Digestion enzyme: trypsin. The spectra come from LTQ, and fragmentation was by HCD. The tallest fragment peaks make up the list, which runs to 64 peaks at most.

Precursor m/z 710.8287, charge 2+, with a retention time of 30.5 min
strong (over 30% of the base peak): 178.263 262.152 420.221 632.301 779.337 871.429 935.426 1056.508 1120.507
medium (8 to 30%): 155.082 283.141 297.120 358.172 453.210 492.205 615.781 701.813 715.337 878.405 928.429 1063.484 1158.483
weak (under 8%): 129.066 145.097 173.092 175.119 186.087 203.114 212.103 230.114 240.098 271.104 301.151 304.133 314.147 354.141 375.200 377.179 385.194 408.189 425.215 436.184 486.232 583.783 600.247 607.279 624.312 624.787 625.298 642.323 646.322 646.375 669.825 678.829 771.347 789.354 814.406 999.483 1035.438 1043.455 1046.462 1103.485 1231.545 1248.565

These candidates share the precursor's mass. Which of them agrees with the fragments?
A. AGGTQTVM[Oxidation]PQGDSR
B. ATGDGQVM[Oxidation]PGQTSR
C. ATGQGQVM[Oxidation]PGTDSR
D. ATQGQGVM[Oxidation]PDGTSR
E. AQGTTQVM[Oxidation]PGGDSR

Result: D, ATQGQGVM[Oxidation]PDGTSR. How many b and y ions does each candidate match? 6 for A, 6 for B, 14 for C, 17 for D and 5 for E.

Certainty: 0.99
Peak identities: {"a2+": 145.097, "b2-H2O+": 155.082, "b2+": 173.092, "y1+": 175.119, "internal QG": 186.087, "internal TQ-H2O": 212.103, "internal TQ": 230.114, "y2+": 262.152, "b3-H2O+": 283.141, "b3+": 301.151, "internal GVM[Oxidation]": 304.133, "internal QGQ": 314.147, "b4+": 358.172, "y4+": 420.221, "b5+": 486.232, "y12-H2O++": 615.781, "b7-H2O+": 624.312, "y12++": 624.787, "b7-NH3+": 625.298, "y6+": 632.301, "b7+": 642.323, "p-CH4SO++": 678.829, "y7-CH4SO+": 715.337, "b8-H2O+": 771.347, "y7+": 779.337, "b8+": 789.354, "y8-CH4SO+": 814.406, "y9-CH4SO+": 871.429, "y8+": 878.405, "y9+": 935.426, "y10-CH4SO+": 999.483, "y10-NH3+": 1046.462, "y11-CH4SO+": 1056.508, "y10+": 1063.484, "y11-NH3+": 1103.485, "y11+": 1120.507, "y12-NH3+": 1231.545, "y12+": 1248.565}